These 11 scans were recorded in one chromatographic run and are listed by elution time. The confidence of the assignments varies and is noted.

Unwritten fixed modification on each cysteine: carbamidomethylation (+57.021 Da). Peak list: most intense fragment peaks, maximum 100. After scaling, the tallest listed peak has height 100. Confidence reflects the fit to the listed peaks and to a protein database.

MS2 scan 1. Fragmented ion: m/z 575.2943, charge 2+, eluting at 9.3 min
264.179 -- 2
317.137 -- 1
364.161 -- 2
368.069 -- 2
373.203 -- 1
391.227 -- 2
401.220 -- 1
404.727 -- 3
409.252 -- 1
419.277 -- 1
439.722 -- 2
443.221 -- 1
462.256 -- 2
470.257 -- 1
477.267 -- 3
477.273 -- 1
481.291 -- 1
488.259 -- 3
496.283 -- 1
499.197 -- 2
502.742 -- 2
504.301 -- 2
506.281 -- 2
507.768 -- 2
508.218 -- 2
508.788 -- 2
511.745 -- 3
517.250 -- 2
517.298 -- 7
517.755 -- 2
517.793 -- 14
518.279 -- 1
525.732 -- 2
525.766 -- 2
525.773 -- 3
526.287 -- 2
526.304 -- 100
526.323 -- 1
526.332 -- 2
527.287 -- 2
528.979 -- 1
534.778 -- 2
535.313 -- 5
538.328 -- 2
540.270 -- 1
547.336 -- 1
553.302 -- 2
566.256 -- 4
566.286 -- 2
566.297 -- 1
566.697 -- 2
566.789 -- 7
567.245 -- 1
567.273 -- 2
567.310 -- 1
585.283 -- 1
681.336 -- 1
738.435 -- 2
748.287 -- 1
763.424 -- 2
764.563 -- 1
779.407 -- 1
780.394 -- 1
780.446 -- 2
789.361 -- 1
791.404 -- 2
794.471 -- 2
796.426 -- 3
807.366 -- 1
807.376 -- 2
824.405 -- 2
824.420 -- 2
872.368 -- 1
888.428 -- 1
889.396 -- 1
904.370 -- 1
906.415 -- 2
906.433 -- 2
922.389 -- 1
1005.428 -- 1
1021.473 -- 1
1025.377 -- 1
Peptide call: RVSRT(+79.97)PEPK (confidence 0.80) or RVS(+79.97)RTPEPK (confidence 0.15)
Neutral mass: 1148.574 Da
Assigned peaks for the first candidate: 317.14 (y5-H2O++); 373.20 (y3); 404.73 (b7-H3PO4++); 470.26 (y4); 481.29 (b4-H2O); 526.30 (precursor-H3PO4++); 553.30 (y5-H3PO4); 566.29 (precursor-H2O++); 566.79 (precursor-NH3++); 789.36 (y6-H2O); 796.43 (y7-H3PO4); 807.38 (y6); 889.40 (b7-NH3); 906.42 (b7)

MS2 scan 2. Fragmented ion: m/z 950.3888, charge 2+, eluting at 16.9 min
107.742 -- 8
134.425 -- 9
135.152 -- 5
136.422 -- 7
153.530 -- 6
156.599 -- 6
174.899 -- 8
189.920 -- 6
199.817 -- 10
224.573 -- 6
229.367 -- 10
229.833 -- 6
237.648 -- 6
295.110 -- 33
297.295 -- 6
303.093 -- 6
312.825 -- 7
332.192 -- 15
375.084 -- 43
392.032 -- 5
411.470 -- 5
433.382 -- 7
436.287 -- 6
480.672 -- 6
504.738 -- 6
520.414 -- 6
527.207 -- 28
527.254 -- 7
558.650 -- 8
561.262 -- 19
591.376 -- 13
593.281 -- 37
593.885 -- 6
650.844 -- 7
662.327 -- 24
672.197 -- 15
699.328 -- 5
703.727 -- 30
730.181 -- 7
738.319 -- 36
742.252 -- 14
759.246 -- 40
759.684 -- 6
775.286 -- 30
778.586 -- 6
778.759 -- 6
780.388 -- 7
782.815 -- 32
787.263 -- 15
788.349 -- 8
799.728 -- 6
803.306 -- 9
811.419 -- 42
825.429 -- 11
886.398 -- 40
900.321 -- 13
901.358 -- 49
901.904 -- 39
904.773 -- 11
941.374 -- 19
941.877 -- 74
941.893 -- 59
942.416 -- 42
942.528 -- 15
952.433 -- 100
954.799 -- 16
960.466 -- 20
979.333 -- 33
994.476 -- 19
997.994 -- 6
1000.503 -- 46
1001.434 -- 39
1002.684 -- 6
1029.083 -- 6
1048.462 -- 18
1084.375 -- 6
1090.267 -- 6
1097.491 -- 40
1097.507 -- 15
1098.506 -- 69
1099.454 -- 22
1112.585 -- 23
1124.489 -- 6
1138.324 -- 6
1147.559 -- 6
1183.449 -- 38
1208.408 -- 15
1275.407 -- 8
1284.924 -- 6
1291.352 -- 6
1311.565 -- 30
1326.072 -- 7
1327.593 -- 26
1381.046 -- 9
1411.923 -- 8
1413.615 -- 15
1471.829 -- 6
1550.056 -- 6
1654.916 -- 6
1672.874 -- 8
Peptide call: MYLS(+79.97)NNPNSHTDNNAK (confidence 0.85)
Mods: phosphorylation on S4 | Chemical formula: C74H115N24O31PS | Bond coverage: 6 of 15 | Neutral mass: 1898.763 Da | Order taken from the database: M1-Y2, L3-N6, S9-T11, D12-N13, N14-K16
Assigned peaks: 295.11 (b2); 332.19 (y3); 561.26 (y5); 886.40 (y8); 900.32 (b7); 941.37 (precursor-H2O++); 941.88 (precursor-NH3++); 1084.38 (b9-NH3); 1097.49 (y10)

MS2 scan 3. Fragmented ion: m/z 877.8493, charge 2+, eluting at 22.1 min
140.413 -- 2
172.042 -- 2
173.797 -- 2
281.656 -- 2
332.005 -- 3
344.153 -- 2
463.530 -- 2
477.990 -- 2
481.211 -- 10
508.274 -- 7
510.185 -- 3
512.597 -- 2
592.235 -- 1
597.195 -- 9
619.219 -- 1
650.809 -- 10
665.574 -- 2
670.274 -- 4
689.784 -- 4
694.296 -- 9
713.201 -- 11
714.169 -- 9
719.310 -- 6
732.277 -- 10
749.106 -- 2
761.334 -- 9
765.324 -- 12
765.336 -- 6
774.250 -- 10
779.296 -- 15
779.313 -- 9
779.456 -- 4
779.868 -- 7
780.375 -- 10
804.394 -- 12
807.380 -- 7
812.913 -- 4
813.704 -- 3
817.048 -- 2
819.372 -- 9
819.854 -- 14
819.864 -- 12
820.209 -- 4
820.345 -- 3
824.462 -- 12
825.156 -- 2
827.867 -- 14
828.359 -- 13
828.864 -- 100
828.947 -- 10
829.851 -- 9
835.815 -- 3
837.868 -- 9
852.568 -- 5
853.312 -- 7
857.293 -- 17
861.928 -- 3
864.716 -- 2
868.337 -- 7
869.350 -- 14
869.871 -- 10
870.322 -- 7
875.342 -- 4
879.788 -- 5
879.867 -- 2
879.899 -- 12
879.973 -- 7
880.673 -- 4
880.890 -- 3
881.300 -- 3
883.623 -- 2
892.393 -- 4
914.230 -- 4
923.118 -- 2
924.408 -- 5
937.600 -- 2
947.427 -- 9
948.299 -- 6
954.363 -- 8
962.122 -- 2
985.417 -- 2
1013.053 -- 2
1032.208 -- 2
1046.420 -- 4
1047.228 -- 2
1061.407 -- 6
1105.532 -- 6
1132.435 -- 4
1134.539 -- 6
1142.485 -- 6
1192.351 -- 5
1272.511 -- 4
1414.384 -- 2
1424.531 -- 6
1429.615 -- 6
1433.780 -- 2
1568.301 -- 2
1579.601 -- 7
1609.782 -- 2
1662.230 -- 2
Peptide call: RASS(+79.97)DLS(+79.97)IASSEEDK (confidence 0.55) or RAS(+79.97)SDLS(+79.97)IASSEEDK (confidence 0.35)
Neutral mass: 1753.684 Da
Assigned peaks for the first candidate: 597.20 (b5); 694.30 (y6); 765.32 (y7); 779.31 (b7-H3PO4); 828.86 (precursor-H3PO4++); 869.35 (precursor-NH3++); 892.39 (b8-H3PO4); 947.43 (y9-H3PO4); 1061.41 (b9)

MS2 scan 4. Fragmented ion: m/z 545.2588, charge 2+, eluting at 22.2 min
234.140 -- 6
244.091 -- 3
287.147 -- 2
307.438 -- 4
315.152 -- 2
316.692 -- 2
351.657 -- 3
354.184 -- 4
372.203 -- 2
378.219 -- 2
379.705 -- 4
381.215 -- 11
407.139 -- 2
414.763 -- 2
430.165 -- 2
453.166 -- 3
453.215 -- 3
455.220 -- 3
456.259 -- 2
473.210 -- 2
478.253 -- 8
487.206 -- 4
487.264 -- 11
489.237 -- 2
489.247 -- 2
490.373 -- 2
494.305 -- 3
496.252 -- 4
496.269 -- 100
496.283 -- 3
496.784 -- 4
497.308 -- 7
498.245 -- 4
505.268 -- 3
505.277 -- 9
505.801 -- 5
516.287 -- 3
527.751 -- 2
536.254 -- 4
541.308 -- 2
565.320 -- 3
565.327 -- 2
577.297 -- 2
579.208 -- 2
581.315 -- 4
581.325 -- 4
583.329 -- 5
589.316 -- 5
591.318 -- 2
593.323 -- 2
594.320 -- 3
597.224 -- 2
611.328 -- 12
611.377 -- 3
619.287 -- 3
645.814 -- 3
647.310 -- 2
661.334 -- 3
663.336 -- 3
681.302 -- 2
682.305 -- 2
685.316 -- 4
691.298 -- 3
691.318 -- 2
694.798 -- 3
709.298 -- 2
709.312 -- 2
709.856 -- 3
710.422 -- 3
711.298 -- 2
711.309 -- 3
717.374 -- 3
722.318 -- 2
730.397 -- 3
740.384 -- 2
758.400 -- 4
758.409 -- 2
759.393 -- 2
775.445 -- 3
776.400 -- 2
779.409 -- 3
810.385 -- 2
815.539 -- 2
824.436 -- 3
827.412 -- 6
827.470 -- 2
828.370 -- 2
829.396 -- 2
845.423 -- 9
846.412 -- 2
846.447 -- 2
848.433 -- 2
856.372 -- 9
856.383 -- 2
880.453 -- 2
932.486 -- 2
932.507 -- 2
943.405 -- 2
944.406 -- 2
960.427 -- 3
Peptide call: RGAS(+79.97)GSIFSK (confidence 0.75) or RGASGS(+79.97)IFSK (confidence 0.25)
Neutral mass: 1088.503 Da
Assigned peaks for the first candidate: 234.14 (y2); 354.18 (b4-H3PO4); 379.71 (b8-H3PO4++); 381.22 (y3); 494.31 (y4); 496.27 (precursor-H3PO4++); 498.25 (b6-H3PO4); 536.25 (precursor-H2O++); 581.33 (y5); 611.33 (b7-H3PO4); 691.30 (b7-H2O); 709.30 (b7); 758.40 (b8-H3PO4); 845.42 (b9-H3PO4); 856.37 (b8); 943.41 (b9); 944.41 (b9 M+1)

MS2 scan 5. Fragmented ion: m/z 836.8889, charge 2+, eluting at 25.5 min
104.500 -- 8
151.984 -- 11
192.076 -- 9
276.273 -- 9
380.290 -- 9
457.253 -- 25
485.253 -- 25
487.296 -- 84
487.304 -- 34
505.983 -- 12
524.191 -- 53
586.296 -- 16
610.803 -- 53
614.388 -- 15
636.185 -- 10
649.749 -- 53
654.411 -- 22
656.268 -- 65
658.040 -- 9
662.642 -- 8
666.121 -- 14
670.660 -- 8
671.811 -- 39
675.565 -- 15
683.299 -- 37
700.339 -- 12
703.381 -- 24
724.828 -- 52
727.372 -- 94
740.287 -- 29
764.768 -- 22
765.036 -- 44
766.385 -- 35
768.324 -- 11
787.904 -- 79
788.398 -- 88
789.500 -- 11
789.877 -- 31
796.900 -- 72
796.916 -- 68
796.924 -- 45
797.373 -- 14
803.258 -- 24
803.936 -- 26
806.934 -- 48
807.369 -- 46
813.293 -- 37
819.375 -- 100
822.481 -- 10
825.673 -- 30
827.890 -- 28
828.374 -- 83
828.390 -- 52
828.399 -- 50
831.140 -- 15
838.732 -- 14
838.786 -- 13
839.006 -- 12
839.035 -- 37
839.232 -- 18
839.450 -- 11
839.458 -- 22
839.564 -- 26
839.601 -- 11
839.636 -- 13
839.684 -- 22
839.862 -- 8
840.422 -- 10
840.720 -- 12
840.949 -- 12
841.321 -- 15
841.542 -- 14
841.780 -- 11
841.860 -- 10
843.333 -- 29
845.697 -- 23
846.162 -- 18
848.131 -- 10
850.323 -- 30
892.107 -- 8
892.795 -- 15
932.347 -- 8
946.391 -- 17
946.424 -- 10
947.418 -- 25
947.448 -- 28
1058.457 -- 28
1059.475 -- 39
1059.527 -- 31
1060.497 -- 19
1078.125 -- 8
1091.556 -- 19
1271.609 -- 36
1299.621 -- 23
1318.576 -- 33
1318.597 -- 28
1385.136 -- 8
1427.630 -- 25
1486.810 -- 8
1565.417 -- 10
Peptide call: ARQEELY(+79.97)SELQAR (confidence 0.95)
Mods: phosphorylation on Y7 | Chemical formula: C67H110N21O27P | Bond coverage: 6 of 12 | Neutral mass: 1671.763 Da | Order taken from the database: A1-E4, S8-E9, L10-Q11, A12-R13
Assigned peaks: 457.25 (a4); 485.25 (b4); 487.30 (y4); 703.38 (y6); 727.37 (b6); 787.90 (precursor-H3PO4++); 827.89 (precursor-H2O++); 828.37 (precursor-NH3++); 828.39 (precursor-H2O++ M+1); 828.40 (precursor-H2O++ M+1); 946.39 (y7); 1059.48 (y8); 1427.63 (b11)

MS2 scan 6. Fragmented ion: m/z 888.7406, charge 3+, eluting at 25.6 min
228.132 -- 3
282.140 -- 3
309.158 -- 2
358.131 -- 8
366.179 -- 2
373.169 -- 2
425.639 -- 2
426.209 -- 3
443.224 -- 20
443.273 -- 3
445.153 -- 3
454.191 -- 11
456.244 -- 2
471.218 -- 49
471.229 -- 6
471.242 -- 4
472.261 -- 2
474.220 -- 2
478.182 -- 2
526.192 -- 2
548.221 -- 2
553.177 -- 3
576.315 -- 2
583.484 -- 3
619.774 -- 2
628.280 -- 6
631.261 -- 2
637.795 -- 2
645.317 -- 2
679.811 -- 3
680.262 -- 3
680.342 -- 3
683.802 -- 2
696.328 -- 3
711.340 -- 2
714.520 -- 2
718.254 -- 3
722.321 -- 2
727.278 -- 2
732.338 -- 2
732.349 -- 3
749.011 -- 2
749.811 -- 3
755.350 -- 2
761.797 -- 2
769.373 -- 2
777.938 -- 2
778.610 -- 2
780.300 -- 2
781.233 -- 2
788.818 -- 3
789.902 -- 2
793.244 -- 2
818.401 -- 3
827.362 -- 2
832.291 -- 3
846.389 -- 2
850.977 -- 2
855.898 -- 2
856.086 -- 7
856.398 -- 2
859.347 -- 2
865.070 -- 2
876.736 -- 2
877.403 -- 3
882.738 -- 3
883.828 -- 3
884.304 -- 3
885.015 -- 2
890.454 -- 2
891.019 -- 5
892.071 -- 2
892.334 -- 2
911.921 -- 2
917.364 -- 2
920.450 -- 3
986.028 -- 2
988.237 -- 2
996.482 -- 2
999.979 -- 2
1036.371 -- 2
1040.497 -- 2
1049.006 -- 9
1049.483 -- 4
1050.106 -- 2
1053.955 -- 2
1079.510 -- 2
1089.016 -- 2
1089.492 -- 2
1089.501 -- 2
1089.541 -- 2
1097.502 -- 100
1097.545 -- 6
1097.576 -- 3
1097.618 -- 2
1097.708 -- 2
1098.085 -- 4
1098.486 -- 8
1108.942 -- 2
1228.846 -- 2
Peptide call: AGDNIPEEQPVASTPTTVS(+79.97)DGENKK (confidence 0.55) or AGDNIPEEQPVASTPTT(+79.97)VSDGENKK (confidence 0.15) or AGDNIPEEQPVASTPT(+79.97)TVSDGENKK (confidence 0.10)
Neutral mass: 2663.200 Da
Assigned peaks for the first candidate: 228.13 (NI internal); 358.13 (b4); 443.22 (a5); 454.19 (b5-NH3); 456.24 (PVAST internal); 471.22 (b5); 628.28 (y11++); 722.32 (y13++); 855.90 (y16++); 856.09 (precursor-H3PO4+++); 856.40 (y16++ M+1); 882.74 (precursor-H2O+++); 999.98 (y19-H3PO4++); 1097.50 (y20++)

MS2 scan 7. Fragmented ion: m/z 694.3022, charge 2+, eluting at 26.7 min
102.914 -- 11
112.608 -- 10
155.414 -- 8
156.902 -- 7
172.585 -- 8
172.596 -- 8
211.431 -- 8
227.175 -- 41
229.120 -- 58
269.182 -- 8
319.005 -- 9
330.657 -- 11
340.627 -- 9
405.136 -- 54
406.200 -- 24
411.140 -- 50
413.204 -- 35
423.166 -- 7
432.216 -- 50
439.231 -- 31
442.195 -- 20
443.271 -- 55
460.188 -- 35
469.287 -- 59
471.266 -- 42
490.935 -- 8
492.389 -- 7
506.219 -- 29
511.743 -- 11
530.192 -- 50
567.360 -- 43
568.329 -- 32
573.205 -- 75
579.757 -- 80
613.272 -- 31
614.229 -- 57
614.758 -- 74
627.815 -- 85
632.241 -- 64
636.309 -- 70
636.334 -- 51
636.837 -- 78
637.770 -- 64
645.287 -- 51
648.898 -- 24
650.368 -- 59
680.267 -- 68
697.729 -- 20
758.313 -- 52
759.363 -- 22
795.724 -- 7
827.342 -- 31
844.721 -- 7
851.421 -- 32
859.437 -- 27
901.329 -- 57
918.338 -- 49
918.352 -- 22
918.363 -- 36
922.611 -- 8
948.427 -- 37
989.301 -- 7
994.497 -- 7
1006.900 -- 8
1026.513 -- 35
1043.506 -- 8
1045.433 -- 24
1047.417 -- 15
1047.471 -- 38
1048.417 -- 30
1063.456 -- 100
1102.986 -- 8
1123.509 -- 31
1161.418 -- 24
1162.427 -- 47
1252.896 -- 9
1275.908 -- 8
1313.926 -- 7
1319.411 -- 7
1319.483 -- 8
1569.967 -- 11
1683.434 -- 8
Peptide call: LLDQCDLSTS(+79.97)R (confidence 0.65) or LLDQCDLS(+79.97)TSR (confidence 0.25) or LLDQCDLST(+79.97)SR (confidence 0.10)
Neutral mass: 1386.590 Da
Assigned peaks for the first candidate: 227.18 (b2); 432.22 (y4-H3PO4); 530.19 (y4); 613.27 (b5-NH3); 637.77 (y10++); 758.31 (y6); 901.33 (y7-NH3); 918.34 (y7); 948.43 (y8-H3PO4); 1063.46 (y9-H3PO4); 1161.42 (y9)

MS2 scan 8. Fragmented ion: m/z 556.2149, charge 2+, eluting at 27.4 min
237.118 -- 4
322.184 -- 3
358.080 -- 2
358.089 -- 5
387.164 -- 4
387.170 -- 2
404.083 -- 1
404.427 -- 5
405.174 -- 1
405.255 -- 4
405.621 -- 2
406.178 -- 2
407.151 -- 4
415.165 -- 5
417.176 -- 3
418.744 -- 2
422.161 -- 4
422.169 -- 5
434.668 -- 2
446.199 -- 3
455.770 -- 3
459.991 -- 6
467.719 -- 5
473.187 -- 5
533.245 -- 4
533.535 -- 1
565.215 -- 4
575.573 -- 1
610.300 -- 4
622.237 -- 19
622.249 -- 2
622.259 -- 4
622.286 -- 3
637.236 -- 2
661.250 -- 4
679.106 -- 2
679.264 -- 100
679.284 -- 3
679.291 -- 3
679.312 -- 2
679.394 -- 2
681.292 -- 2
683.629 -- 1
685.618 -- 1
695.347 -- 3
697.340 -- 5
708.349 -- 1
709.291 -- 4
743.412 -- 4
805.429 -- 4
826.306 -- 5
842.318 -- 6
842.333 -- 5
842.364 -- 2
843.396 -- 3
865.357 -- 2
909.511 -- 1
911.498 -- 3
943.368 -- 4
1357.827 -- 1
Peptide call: (-17.03)-QGTYGGY(+79.97)FR (confidence 0.99)
Mods: cyclisation to pyroglutamate on the N-terminus and phosphorylation on Y7 | Chemical formula: C48H63N12O17P | Bond coverage: 6 of 8 | Neutral mass: 1110.415 Da | Order taken from the database: Q1-G2, F8-R9
Assigned peaks: 322.18 (y2); 358.08 (GGY(+79.97) internal); 415.17 (b4-H2O); 565.22 (y3); 622.24 (y4); 679.26 (y5); 842.32 (y6); 943.37 (y7)

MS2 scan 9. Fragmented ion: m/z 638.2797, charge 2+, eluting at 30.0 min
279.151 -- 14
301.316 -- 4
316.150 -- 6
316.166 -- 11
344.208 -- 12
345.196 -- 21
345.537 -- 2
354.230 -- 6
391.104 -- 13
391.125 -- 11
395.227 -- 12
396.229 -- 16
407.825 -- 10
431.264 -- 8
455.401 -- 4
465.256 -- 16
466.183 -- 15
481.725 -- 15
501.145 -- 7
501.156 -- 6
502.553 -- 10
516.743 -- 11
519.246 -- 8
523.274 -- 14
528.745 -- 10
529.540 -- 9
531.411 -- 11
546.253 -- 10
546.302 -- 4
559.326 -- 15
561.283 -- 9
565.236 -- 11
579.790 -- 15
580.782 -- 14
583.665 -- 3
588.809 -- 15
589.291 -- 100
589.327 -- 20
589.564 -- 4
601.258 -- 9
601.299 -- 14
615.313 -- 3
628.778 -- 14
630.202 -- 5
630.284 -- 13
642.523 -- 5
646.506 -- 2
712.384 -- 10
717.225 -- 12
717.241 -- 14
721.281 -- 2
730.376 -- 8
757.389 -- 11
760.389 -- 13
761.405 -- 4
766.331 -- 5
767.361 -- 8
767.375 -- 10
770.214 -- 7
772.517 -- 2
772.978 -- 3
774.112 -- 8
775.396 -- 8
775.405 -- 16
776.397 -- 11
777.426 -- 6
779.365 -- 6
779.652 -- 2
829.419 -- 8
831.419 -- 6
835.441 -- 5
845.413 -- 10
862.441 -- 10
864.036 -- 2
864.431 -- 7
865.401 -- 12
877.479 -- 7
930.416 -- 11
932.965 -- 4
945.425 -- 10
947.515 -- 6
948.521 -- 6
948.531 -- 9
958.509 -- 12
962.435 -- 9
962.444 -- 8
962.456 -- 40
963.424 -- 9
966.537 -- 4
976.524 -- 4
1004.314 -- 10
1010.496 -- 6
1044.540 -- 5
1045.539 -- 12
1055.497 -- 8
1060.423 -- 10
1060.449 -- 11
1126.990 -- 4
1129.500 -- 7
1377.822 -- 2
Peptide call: SKPVFSESLS(+79.97)D (confidence 0.95)
Mods: phosphorylation on S10 | Chemical formula: C52H83N12O23P | Bond coverage: 5 of 10 | Neutral mass: 1274.545 Da | Order taken from the database: S1-K2, P3-F5, L9-D11
Assigned peaks: 316.15 (y3-H3PO4); 395.23 (b4-NH3); 501.16 (y4); 559.33 (b5); 589.29 (precursor-H3PO4++); 630.20 (y5); 717.24 (y6); 757.39 (b7-H2O); 766.33 (y7-H3PO4); 775.40 (b7); 845.41 (b8-NH3); 862.44 (b8); 865.40 (y8-H3PO4); 962.44 (y9-H3PO4); 1044.54 (b10-H3PO4); 1060.42 (y9)

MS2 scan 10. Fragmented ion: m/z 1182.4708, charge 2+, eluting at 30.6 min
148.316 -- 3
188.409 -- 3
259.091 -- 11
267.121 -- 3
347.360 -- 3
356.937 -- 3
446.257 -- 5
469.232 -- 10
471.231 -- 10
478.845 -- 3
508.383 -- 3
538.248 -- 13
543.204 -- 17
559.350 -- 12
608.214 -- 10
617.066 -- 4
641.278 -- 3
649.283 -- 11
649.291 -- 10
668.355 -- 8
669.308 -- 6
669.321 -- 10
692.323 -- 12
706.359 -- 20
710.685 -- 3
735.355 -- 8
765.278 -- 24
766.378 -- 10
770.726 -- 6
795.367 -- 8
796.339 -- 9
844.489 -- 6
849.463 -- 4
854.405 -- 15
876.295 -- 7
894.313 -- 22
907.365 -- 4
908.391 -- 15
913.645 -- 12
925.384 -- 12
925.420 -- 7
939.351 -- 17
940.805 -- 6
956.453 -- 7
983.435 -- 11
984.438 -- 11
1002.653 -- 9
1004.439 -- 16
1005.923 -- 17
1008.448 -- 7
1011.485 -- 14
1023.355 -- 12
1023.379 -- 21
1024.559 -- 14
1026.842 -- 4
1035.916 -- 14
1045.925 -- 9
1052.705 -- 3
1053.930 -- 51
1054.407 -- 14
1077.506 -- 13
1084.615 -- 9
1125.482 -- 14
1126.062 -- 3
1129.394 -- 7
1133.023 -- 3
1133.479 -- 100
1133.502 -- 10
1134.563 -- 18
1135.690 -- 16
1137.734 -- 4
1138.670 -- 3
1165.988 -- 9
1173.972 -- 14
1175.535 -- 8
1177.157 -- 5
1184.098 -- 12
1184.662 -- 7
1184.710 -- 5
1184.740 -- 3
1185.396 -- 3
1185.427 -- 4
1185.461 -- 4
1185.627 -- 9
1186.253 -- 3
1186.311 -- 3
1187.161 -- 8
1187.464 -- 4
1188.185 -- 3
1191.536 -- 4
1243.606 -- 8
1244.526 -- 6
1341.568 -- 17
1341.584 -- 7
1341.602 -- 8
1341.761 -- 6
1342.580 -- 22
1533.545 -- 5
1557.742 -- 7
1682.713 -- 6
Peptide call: EEPLS(+79.97)EEEPCTSTAIAS(+79.97)PEK (confidence 0.90)
Mods: phosphorylation on S5 and phosphorylation on S17 | Chemical formula: C91H148N22O45P2S | Bond coverage: 8 of 19 | Neutral mass: 2362.927 Da | Order taken from the database: P3-L4, S5-E6, C10-T11, S12-T13, A14-K20
Assigned peaks: 259.09 (b2); 469.23 (b4); 538.25 (b5-H3PO4); 765.28 (b6); 795.37 (y7); 796.34 (b7-H3PO4); 876.30 (b7-H2O); 894.31 (b7); 925.38 (b8-H3PO4); 939.35 (y16-H2O++); 983.44 (y9); 984.44 (y9 M+1); 1004.44 (y18-H3PO4++); 1023.36 (b8); 1133.48 (precursor-H3PO4++); 1173.97 (precursor-NH3++); 1243.61 (y12-H3PO4); 1244.53 (y11); 1341.57 (y12)

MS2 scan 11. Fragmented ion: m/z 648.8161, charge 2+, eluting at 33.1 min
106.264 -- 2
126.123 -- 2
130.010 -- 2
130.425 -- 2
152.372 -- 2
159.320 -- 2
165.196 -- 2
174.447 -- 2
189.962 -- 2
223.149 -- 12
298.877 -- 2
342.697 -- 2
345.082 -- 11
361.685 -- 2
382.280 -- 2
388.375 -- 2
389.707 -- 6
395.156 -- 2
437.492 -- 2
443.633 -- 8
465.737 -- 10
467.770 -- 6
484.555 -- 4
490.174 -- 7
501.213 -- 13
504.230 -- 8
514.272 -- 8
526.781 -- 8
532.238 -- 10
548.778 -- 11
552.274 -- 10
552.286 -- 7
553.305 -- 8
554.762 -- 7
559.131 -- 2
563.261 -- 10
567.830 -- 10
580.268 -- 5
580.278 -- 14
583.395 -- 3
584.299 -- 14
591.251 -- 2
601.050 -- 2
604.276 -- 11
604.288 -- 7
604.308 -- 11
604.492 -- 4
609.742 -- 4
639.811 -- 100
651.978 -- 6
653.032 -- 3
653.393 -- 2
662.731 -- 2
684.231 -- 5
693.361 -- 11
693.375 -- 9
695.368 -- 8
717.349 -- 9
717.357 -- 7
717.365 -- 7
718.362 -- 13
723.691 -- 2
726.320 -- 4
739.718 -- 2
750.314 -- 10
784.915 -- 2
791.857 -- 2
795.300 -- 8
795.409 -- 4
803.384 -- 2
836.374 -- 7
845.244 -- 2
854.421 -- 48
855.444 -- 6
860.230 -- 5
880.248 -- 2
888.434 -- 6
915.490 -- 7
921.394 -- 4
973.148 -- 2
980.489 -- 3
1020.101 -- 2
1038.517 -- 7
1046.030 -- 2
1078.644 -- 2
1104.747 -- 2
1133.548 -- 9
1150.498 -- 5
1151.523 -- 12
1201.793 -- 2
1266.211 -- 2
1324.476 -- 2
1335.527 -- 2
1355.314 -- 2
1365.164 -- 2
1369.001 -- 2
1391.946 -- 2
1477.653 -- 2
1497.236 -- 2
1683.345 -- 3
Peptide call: EAELHLTY(+79.97)LK (confidence 0.95)
Mods: phosphorylation on Y8 | Chemical formula: C56H90N13O20P | Bond coverage: 6 of 9 | Neutral mass: 1295.618 Da | Order taken from the database: E3-L4, T7-L9
Assigned peaks: 548.78 (y8++); 580.27 (b5); 584.30 (y9++); 604.28 (y4); 639.81 (precursor-H2O++); 693.36 (b6); 717.36 (y5); 854.42 (y6); 1150.50 (b9)

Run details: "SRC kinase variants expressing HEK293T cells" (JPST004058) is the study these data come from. Source organism: Homo sapiens. The sample: strain: HEK293T; material: cell lysate; extract: TiO2 phosphopeptide enrichment. The digest was prepared with trypsin.